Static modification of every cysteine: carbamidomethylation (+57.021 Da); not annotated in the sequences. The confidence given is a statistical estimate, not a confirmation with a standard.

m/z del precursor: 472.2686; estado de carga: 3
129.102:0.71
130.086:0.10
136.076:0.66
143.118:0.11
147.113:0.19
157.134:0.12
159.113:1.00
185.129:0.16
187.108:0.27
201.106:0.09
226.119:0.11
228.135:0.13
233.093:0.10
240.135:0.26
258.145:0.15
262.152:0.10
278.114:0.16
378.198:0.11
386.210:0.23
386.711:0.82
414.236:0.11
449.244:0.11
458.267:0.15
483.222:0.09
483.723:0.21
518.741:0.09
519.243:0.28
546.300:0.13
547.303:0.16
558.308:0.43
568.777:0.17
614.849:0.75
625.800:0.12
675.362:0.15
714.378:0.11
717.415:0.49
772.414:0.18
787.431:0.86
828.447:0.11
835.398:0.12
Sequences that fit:
1. SVIAEKPSSQLQK 90%
Mods: none | Monoisotopic mass: 1413.7827 Da | Mass error: +0.9 ppm | Backbone bonds with an ion: 5 of 12 | Protein: Endonuclease/exonuclease/phosphatase family domain-containing protein 1 (Eepd1, G3HTJ3) | Position in protein: 335-347 | Protein's organism: Cricetulus griseus | Order not fixed by the main ion series: S1-V2, A4-E5, P7-Q12
Assigned peaks:
129.102:0.71 "y1-H2O"
130.086:0.10 "y1-NH3"
136.076:0.66 "unassigned"
143.118:0.11 "unassigned"
147.113:0.19 "y1"
157.134:0.12 "unassigned"
159.113:1.00 "a2"
185.129:0.16 "unassigned"
187.108:0.27 "b2"
201.106:0.09 "unassigned"
226.119:0.11 "unassigned"
228.135:0.13 "unassigned"
233.093:0.10 "unassigned"
240.135:0.26 "unassigned"
258.145:0.15 "y2-NH3"
262.152:0.10 "unassigned"
278.114:0.16 "unassigned"
378.198:0.11 "unassigned"
386.210:0.23 "unassigned"
386.711:0.82 "unassigned"
414.236:0.11 "unassigned"
449.244:0.11 "unassigned"
458.267:0.15 "y8 2+"
483.222:0.09 "unassigned"
483.723:0.21 "unassigned"
518.741:0.09 "unassigned"
519.243:0.28 "unassigned"
546.300:0.13 "unassigned"
547.303:0.16 "unassigned"
558.308:0.43 "y10 2+"
568.777:0.17 "unassigned"
614.849:0.75 "y11 2+"
625.800:0.12 "unassigned"
675.362:0.15 "unassigned"
714.378:0.11 "unassigned"
717.415:0.49 "unassigned"
772.414:0.18 "unassigned"
787.431:0.86 "y7"
828.447:0.11 "unassigned"
835.398:0.12 "unassigned"

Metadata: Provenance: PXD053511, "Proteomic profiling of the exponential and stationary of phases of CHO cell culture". Sample organism: Cricetulus griseus. Conditions of this sample: strain: CHO-K1GS (non-antibody producing); material: cell pellet; medium: CD FortiCHO with 4 mM L-glutamine; treatment: cycloheximide before harvest; dose: 100 µg/ml for 5 min; time: 96 h (exponential phase). Digested with trypsin. Instrument used: Orbitrap Eclipse. Fragmentation used: HCD.